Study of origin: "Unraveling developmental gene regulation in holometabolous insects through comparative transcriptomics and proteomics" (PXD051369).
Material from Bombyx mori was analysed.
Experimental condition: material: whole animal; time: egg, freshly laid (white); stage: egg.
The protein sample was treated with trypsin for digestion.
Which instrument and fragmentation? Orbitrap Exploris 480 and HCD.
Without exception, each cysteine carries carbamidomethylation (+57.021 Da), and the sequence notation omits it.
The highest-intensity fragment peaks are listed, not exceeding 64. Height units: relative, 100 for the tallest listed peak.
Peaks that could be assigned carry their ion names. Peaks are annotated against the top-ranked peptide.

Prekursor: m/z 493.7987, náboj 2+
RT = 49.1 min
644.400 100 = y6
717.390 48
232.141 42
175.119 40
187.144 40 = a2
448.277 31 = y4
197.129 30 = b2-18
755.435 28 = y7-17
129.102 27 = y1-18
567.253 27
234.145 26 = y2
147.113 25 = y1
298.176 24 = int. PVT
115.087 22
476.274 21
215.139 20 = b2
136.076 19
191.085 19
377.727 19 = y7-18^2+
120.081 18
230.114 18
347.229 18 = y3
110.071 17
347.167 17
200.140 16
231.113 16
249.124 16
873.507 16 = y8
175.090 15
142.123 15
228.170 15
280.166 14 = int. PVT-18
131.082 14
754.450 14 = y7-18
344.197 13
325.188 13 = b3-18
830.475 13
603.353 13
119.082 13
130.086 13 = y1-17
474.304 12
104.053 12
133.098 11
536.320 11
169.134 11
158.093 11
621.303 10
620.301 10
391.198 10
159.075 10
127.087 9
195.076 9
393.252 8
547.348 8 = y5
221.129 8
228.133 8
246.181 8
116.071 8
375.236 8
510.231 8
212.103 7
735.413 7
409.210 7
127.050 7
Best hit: ITQPVTISK
Confidence: secure
Theoretical neutral mass: 985.5808 Da
Explained intensity: 41%
Backbone bonds with an ion: 8 of 8
Residues the ladder does not order: none
Further peaks fit a co-eluting peptide: SAINEVVTR (2+), giving b2 159.075, y1 175.119, y3 375.236, y4 474.304, y6 717.390, y7 830.475